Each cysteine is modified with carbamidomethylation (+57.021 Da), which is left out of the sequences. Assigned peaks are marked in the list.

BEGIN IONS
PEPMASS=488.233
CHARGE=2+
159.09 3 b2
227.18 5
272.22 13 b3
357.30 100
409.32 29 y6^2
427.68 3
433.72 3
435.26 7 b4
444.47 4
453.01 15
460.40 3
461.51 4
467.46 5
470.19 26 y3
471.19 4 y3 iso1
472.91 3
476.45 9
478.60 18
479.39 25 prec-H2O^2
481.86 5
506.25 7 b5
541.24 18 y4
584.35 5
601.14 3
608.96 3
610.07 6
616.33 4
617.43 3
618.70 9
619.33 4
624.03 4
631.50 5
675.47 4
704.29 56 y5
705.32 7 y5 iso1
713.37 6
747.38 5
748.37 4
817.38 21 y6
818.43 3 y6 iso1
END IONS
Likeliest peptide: SALYAYCK (confidence 50%) / SAIYAYCK (confidence 50%)
The I/L forms fit the peaks equally well.

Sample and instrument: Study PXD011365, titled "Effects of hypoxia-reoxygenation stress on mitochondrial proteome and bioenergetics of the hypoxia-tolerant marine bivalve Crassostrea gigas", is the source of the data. Sample: Magallana gigas. Recorded for this sample: material: gill mitochondria; extract: phosphoprotein-enriched mitochondrial proteins. Enzyme: trypsin. Fragments were measured at unit resolution, so match them within 0.5 m/z.